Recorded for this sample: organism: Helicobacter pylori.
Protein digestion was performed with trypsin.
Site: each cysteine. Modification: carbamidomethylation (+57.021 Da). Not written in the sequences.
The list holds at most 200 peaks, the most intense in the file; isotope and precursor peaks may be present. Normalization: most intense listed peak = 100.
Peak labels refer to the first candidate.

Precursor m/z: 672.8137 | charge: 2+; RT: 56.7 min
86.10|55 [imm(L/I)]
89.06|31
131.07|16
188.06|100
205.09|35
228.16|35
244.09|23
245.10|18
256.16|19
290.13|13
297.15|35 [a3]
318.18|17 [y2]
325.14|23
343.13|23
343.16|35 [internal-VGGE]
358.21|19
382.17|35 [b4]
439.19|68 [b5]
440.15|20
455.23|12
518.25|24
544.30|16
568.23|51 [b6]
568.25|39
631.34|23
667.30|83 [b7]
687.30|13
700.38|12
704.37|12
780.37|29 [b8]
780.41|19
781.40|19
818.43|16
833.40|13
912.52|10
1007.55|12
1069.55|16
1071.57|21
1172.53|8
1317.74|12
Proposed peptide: (-17.03)-QNVGGEVLCSIW
Probability correct: 90%
PTMs: cyclisation to pyroglutamate on the N-terminus
Molecular formula: C59H89N15O19S
Precursor error: -3.8 ppm
Bonds covered: 6 of 11
Species: Helicobacter pylori
Neutral mass: 1343.613 Da
Residues whose order the peaks leave open: Q1-G4, C9-S10, I11-W12